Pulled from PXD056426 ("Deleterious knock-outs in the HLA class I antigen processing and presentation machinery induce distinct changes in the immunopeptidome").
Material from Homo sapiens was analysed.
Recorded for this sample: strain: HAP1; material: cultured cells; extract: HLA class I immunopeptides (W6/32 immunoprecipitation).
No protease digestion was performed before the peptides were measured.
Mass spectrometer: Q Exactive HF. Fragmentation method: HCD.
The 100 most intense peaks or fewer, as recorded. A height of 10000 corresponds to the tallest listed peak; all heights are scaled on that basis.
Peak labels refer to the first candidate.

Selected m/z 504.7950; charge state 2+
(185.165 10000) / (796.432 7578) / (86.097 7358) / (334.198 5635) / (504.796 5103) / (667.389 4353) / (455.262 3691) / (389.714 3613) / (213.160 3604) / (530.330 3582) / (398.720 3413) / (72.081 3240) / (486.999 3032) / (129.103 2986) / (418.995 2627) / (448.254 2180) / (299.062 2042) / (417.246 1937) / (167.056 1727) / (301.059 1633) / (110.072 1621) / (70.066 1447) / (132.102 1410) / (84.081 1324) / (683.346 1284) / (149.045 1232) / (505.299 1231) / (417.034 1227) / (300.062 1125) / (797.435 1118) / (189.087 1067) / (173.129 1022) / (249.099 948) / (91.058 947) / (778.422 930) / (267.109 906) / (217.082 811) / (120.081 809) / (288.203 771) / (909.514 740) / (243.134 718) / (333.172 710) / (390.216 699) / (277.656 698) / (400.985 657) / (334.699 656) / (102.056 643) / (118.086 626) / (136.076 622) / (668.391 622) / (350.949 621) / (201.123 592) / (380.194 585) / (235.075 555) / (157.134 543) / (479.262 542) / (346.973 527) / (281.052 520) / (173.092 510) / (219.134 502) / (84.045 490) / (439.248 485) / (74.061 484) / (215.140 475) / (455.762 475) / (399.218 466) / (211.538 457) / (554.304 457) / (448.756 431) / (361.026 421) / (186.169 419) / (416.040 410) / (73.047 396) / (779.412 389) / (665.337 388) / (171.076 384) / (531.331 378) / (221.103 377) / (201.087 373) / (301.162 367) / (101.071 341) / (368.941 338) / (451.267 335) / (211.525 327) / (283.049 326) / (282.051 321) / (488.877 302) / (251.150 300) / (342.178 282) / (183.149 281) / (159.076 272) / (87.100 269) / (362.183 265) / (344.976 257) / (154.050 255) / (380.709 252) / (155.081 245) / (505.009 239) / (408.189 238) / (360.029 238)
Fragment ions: 132.102 = y1 | 288.203 = y2 | 417.246 = y3 | 530.330 = y4 | 667.389 = y5 | 334.198 = y5²⁺ | 796.432 = y6 | 398.720 = y6²⁺ | 909.514 = y7 | 455.262 = y7²⁺ | 213.160 = b2 | 479.262 = b4 | 439.248 = b7²⁺ | 778.422 = y6-H2O | 779.412 = y6-NH3 | 389.714 = y6-H2O²⁺ | 185.165 = a2 | 451.267 = a4 | 504.796 = parent²⁺ | 215.140 = IE-CO internal | 243.134 = IE internal | 249.099 = EH-H2O internal | 251.150 = HL internal | 267.109 = EH internal | 362.183 = IEH-H2O internal | 380.194 = IEH internal | 72.081 = V immonium | 84.045 = E-H2O immonium | 86.097 = L/I immonium | 102.056 = E immonium | 110.072 = H immonium | 87.100 = L/I immonium 13C | 186.169 = a2 13C | 334.699 = y5²⁺ 13C | 390.216 = y6-H2O²⁺ 13C | 399.218 = y6²⁺ 13C | 455.762 = y7²⁺ 13C | 505.299 = parent²⁺ 13C | 531.331 = y4 13C | 668.391 = y5 13C | 797.435 = y6 13C
Assignment: VIEHLERL
How sure: 99%
Modified residues: none | Intensity explained: 64% | From protein: Glutamyl-tRNA(Gln) amidotransferase subunit C, mitochondrial (GATC, O43716) | Precursor neutral mass: 1007.575 Da